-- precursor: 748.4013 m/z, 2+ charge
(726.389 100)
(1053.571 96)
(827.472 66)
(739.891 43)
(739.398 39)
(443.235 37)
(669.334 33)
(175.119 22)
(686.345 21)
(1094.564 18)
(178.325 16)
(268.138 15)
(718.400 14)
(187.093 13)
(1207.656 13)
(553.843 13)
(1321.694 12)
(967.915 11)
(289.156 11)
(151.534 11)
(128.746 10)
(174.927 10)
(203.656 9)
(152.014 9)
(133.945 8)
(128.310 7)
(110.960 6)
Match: TGGARPEPALSGLGGR
Confidence: 90%
Alternatives: none
Elemental formula: C62H106N22O21; Monoisotopic mass: 1494.7903 Da; Precursor mass error: -1.5 ppm; Backbone bonds with an ion: 5 of 15; Stretches of unproven order: T1-R5, P6-E7, P8-G12
Labelled peaks:
y(1) 175.119
b(5) 443.235
b(7) 669.334
parent-H2O^2 739.398
parent-NH3^2 739.891
y(9) 827.472
y(11) 1053.571
b(12) 1094.564
b(13) 1207.656
b(15) 1321.694

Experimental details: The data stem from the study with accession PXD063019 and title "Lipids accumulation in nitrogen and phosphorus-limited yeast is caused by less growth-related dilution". Species in the dataset: Yarrowia lipolytica and Rhodotorula toruloides. Experimental condition: strain: IFO0880; material: cells; method: label-free data-dependent acquisition, Orbitrap Fusion Lumos. Peptides were produced with trypsin as the protease. Fragmentation was done with HCD.